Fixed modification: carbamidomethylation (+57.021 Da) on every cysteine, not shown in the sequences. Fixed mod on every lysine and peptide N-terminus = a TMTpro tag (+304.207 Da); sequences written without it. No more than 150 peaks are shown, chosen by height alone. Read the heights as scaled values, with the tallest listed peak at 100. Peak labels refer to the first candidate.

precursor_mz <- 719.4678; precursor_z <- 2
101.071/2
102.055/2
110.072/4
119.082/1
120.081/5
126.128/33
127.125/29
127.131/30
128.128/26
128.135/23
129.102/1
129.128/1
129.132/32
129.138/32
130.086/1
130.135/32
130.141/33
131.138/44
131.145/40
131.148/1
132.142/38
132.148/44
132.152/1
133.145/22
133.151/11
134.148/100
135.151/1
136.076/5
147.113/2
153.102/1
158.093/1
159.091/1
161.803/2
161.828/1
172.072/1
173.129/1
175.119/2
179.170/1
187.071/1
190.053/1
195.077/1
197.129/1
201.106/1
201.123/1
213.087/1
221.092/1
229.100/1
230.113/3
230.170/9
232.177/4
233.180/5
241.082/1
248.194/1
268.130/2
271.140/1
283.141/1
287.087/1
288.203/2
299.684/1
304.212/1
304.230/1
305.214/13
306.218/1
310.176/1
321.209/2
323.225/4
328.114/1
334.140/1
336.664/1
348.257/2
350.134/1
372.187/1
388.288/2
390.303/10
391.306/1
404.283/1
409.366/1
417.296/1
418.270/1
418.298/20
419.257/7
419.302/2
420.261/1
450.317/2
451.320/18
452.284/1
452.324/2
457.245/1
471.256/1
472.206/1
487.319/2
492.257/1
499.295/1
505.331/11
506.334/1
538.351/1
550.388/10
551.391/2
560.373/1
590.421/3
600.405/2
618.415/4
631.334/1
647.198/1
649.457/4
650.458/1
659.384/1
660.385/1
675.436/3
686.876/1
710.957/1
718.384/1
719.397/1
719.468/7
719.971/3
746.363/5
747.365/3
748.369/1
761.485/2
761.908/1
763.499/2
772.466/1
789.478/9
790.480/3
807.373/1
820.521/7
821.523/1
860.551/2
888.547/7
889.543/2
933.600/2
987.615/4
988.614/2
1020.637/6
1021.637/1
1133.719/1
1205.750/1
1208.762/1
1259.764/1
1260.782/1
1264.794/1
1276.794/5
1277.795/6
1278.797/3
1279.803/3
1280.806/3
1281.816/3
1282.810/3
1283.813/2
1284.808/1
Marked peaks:
451.320 → y1 +K
550.388 → y2 +V
649.457 → y3 +V
763.499 → y4 +N
820.521 → y5 +G
933.600 → y6 +I
1020.637 → y7 +S
418.298 → b1 +I
505.331 → b2 +S
618.415 → b3 +I
675.436 → b4 +G
789.478 → b5 +N
888.547 → b6 +V
987.615 → b7 +V
487.319 → b2-H2O
600.405 → b3-H2O
390.303 → a1
590.421 → a3
761.485 → a5
860.551 → a6
710.957 → precursor-NH3++
719.468 → precursor++
172.072 → GN internal
173.129 → SI-CO internal
201.123 → SI internal
271.140 → GNV internal
372.187 → SIGN internal
305.214 → intact tag
126.128 → reporter ion
127.125 → reporter ion
127.131 → reporter ion
128.128 → reporter ion
128.135 → reporter ion
129.128 → reporter ion
129.132 → reporter ion
129.138 → reporter ion
130.135 → reporter ion
130.141 → reporter ion
131.138 → reporter ion
131.145 → reporter ion
131.148 → reporter ion
132.142 → reporter ion
132.148 → reporter ion
132.152 → reporter ion
133.145 → reporter ion
133.151 → reporter ion
134.148 → reporter ion
135.151 → reporter ion
306.218 → intact tag iso1
391.306 → a1 iso1
419.302 → b1 iso1
452.324 → y1 iso1
506.334 → b2 iso1
551.391 → y2 iso1
650.458 → y3 iso1
719.971 → precursor++ iso1
790.480 → b5 iso1
821.523 → y5 iso1
889.543 → b6 iso1
988.614 → b7 iso1
1021.637 → y7 iso1
Candidates:
  ISIGNVVK (prob. 99%)
Mods: only the fixed ones
Calculated mass: 1436.9212 Da
Mass error: -0.1 ppm
Share of listed intensity explained: 83%
Bonds covered: 7 of 7
Protein: Talin-1 (TLN1, Q9Y490)
Location: 8-15

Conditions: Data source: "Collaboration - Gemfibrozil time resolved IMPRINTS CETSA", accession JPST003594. The analysed material came from Homo sapiens. Enzyme: trypsin. Instrument: Q Exactive; fragmentation: HCD.